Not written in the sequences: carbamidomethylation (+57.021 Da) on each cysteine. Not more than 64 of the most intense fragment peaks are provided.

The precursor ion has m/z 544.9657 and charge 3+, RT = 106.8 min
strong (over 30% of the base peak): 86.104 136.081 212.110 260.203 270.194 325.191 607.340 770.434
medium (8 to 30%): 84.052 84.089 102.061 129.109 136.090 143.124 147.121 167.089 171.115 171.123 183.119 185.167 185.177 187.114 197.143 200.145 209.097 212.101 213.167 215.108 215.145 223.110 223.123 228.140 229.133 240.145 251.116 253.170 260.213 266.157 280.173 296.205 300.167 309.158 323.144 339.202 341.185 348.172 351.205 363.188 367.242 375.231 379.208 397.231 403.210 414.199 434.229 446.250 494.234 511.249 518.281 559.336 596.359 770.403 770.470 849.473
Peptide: VAVITSYEPNIADLK 90%
Theoretical neutral mass: 1631.8770 Da; Intensity explained: 14%; Bonds covered: 6 of 14; Observed mass: 1631.875 Da
Identified fragments: 171.115 [b2], 260.203 [y2], 280.173 [y5++], 375.231 [y3], 446.250 [y4], 559.336 [y5], 770.434 [y7]

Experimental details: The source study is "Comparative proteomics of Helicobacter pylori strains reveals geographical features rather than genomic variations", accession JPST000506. Sample details: organism: Helicobacter pylori. Peptides were generated by digestion with trypsin.